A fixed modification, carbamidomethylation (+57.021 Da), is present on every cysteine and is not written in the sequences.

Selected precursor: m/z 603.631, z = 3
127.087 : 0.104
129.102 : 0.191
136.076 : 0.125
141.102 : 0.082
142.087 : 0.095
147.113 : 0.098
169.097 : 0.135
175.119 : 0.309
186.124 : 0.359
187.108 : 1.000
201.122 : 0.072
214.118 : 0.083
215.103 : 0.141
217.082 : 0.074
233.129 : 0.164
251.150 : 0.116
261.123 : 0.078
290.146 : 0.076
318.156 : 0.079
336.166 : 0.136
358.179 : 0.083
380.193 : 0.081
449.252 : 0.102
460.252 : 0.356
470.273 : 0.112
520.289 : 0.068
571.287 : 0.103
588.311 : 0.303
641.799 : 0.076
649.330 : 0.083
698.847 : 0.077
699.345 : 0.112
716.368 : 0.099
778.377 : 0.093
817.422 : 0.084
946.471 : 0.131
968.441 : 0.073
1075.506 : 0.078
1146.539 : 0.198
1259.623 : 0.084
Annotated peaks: 175.119 y(1)+; 290.146 y(2)+; 460.252 y(4)+; 588.311 y(5)+; 716.368 y(6)+; 817.422 y(7)+; 1075.506 y(9)+; 1146.539 y(10)+; 1259.623 y(11)+; 698.847 y(12)++; 215.103 b(2)+; 571.287 y(5)-NH3+; 699.345 y(6)-NH3+; 187.108 a(2)+; 251.150 int(HL); 318.156 int(PTH-H2O); 336.166 int(PTH); 449.252 int(PTHL); 520.289 int(PTHLA); 649.330 int(PTHLAE)
Proposed peptide: DVPTHLAEETQQGLDR
Posterior probability: 0.99
Formula: C75H121N23O29; Share of listed intensity explained: 61%; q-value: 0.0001; Neutral mass: 1807.871 Da; Residues the ladder does not order: D1-V2, P3-T4, G13-L14

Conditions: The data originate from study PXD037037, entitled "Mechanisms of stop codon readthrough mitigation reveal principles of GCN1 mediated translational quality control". The study covers Caenorhabditis elegans and Homo sapiens. The sample was digested using trypsin. The instrument was Q Exactive HF, and the fragmentation method was HCD.